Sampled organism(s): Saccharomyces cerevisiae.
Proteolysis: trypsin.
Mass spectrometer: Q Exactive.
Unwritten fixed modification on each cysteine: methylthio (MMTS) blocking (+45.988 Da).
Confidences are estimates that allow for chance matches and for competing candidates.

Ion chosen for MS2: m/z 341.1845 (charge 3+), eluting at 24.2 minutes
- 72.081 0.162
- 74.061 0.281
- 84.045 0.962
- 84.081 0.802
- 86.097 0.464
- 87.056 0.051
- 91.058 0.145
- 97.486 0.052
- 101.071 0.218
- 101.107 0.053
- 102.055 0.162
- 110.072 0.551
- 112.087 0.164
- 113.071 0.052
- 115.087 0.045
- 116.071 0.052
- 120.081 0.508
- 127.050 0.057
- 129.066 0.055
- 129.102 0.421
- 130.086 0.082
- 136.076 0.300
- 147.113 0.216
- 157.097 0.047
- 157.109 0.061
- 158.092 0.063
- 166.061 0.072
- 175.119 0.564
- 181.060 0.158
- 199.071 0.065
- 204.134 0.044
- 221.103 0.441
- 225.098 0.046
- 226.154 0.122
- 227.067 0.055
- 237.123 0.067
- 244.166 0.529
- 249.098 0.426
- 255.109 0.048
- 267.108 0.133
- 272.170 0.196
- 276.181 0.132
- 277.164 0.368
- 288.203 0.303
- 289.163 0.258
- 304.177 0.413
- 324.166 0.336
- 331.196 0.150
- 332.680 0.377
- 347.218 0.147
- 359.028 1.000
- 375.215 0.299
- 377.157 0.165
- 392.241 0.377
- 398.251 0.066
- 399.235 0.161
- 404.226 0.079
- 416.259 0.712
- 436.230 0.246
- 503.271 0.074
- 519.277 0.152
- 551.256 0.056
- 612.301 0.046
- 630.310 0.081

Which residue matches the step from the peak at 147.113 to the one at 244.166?
Observed difference: 97.053. Matching residue: proline (P). Residue mass: 97.053.

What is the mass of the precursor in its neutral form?
From (m/z − 1.00728) × 3 we get 1020.532 Da.

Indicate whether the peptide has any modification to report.
No, none to report.

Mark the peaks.
147.113 y1; 74.061 y1^2; 244.166 y2; 331.196 y3; 519.277 y5; 324.166 y6^2; 304.177 b2; 375.215 b3; 503.271 b4; 129.102 y1-H2O; 130.086 y1-NH3; 226.154 y2-H2O; 157.097 y3-H2O^2; 630.310 y6-NH3; 276.181 a2; 347.218 a3; 84.045 imm Q-NH3; 84.081 imm K-NH3; 101.071 imm Q; 101.107 imm K; 112.087 imm R-NH3; 120.081 imm F

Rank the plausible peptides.
RFAQSTSPK
Match confidence: 99%
Alternatives: n/a

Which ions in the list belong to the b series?
b2, b3 and b4.

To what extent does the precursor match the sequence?
Theoretical m/z = 341.1857, thus error = -3.5 ppm.